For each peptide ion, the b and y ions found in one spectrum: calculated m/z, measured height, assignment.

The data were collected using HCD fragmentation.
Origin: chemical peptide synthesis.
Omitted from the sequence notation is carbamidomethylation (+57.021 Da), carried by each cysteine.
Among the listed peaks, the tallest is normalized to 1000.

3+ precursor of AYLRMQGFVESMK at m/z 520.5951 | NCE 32
147.113; 183 [y1+]
235.108; 108 [b2+]
278.153; 32 [y2+]
365.185; 115 [y3+]
494.228; 101 [y4+]
593.296; 148 [y5+]
606.797; 99 [y10++]
635.333; 33 [b5+]
663.339; 1000 [y11++]
740.365; 35 [y6+]
744.871; 258 [y12++]
797.386; 88 [y7+]
820.413; 84 [b7+]
967.482; 32 [b8+]

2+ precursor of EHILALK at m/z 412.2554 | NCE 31
147.113; 1000 [y1+]
260.197; 418 [y2+]
267.109; 823 [b2+]
331.234; 468 [y3+]
347.734; 515 [y6++]
380.193; 402 [b3+]
444.318; 628 [y4+]
493.277; 169 [b4+]
557.402; 705 [y5+]
564.314; 339 [b5+]
677.398; 86 [b6+]

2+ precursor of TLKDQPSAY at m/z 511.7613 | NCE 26
182.081; 1000 [y1+]
215.139; 286 [b2+]
253.118; 524 [y2+]
293.663; 12 [b5++]
340.150; 42 [y3+]
342.190; 43 [b6++]
343.234; 29 [b3+]
385.706; 234 [b7++]
421.224; 182 [b8++]
437.203; 474 [y4+]
458.261; 52 [b4+]
461.237; 16 [y8++]
565.262; 16 [y5+]
586.320; 443 [b5+]
680.289; 16 [y6+]
683.372; 53 [b6+]
770.404; 439 [b7+]
808.384; 871 [y7+]
841.441; 830 [b8+]
921.468; 65 [y8+]

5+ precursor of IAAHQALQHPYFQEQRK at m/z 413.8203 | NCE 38
147.113; 298 [y1+]
185.128; 134 [b2+]
216.140; 41 [y3++]
303.214; 245 [y2+]
344.690; 68 [y5++]
365.858; 67 [y8+++]
393.224; 56 [b4+]
418.225; 173 [y6++]
431.272; 1000 [y3+]
499.756; 266 [y7++]
521.283; 253 [b5+]
548.283; 397 [y8++]
560.315; 852 [y4+]
592.320; 542 [b6+]
616.812; 38 [y9++]
688.374; 708 [y5+]
835.442; 972 [y6+]
998.505; 589 [y7+]
1095.558; 469 [y8+]
1232.617; 42 [y9+]

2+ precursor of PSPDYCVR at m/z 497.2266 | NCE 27
175.119; 24 [y1+]
185.092; 421 [b2+]
274.187; 6 [y2+]
397.172; 14 [b4+]
405.184; 1000 [y6++]
434.218; 28 [y3+]
448.700; 182 [y7++]
597.281; 143 [y4+]
712.308; 100 [y5+]
809.361; 805 [y6+]
896.393; 183 [y7+]

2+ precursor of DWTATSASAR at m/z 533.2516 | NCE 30
175.119; 86 [y1+]
246.156; 20 [y2+]
296.656; 6 [y6++]
302.114; 430 [b2+]
333.188; 49 [y3+]
403.161; 92 [b3+]
404.225; 114 [y4+]
491.257; 302 [y5+]
592.305; 578 [y6+]
663.342; 603 [y7+]
764.390; 1000 [y8+]

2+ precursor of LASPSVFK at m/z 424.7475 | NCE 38
147.113; 480 [y1+]
185.128; 952 [b2+]
272.160; 79 [b3+]
289.171; 247 [y5++]
294.181; 1000 [y2+]
393.250; 306 [y3+]
480.282; 363 [y4+]
577.334; 665 [y5+]
664.366; 448 [y6+]
735.404; 303 [y7+]

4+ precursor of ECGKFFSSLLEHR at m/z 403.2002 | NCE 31
156.593; 46 [y2++]
175.119; 364 [y1+]
252.145; 29 [y6+++]
277.656; 168 [y4++]
290.081; 27 [b2+]
312.178; 692 [y2+]
334.198; 295 [y5++]
377.714; 184 [y6++]
421.230; 235 [y7++]
440.907; 21 [y11+++]
441.220; 789 [y3+]
494.764; 61 [y8++]
554.305; 1000 [y4+]
568.298; 59 [y9++]
667.389; 328 [y5+]
754.421; 162 [y6+]
841.453; 187 [y7+]
988.521; 20 [y8+]

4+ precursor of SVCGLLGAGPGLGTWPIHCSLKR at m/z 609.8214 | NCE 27
175.119; 77 [y1+]
187.108; 157 [b2+]
505.782; 205 [y8++]
517.244; 83 [b5+]
541.293; 1000 [y14+++]
560.300; 279 [y15+++]
598.821; 123 [y9++]
630.328; 62 [b6+]
640.681; 93 [y18+++]
649.345; 155 [y10++]
677.856; 983 [y11++]
687.349; 197 [b7+]
734.398; 199 [y12++]
750.726; 73 [y21+++]
762.909; 300 [y13++]
800.420; 56 [y6+]
811.435; 286 [y14++]
839.946; 240 [y15++]
875.464; 88 [y16++]
903.975; 255 [y17++]
960.517; 113 [y18++]
969.482; 95 [b11+]
1010.556; 110 [y8+]

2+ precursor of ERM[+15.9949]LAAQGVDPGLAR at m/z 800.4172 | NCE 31
175.119; 35 [y1+]
246.156; 31 [y2+]
286.151; 7 [b2+]
433.186; 8 [b3+]
513.314; 1000 [y5+]
735.896; 37 [y14++]
784.431; 9 [y8+]
983.527; 13 [y10+]
1054.564; 13 [y11+]
1087.520; 337 [b10+]
1167.648; 8 [y12+]